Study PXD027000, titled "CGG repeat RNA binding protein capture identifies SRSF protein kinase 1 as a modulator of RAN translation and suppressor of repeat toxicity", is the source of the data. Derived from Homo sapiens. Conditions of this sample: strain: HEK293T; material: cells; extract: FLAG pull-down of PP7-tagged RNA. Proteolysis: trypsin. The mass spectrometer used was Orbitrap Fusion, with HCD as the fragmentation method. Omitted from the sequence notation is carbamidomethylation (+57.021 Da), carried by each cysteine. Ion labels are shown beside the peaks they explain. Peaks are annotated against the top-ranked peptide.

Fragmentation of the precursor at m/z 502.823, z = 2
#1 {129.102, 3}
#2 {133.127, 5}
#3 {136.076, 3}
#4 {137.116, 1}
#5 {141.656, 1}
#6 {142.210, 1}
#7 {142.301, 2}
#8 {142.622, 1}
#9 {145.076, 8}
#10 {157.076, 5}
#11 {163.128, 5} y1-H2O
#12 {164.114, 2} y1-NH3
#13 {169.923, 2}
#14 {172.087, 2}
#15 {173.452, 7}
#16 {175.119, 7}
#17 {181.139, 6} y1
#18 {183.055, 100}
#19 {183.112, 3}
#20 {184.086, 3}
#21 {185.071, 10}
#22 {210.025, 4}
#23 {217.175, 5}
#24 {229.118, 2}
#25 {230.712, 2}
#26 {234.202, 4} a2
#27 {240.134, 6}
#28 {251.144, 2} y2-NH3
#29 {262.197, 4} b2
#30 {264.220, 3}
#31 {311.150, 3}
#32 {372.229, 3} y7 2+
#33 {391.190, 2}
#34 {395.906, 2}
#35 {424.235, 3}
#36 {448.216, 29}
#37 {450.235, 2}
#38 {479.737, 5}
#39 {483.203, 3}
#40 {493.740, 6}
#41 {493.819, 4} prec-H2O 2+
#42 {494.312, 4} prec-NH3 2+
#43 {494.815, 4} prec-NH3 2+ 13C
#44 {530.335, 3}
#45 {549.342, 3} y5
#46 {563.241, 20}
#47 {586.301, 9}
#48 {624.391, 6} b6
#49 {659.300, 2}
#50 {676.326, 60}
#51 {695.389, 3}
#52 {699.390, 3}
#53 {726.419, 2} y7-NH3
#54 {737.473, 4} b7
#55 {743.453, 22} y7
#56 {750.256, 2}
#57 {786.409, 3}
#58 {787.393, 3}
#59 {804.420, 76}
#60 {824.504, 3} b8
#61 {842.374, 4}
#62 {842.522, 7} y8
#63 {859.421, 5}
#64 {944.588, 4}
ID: R(+6.02)VPPPALSR(+6.02)
Match confidence: highly likely
Other possibilities: none
Mods: a heavy SILAC label on R1 and a heavy SILAC label on R9
Chemical formula: C32[13C]12H77N15O11
Share of listed intensity explained: 17%
Bond coverage: 6 of 8
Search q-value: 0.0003
Protein match: Eukaryotic translation initiation factor 3 subunit A (EIF3A, Q14152)
Location: 1329-1337
Measured neutral mass: 1003.631 Da
Order not shown by the fragments: P5-A6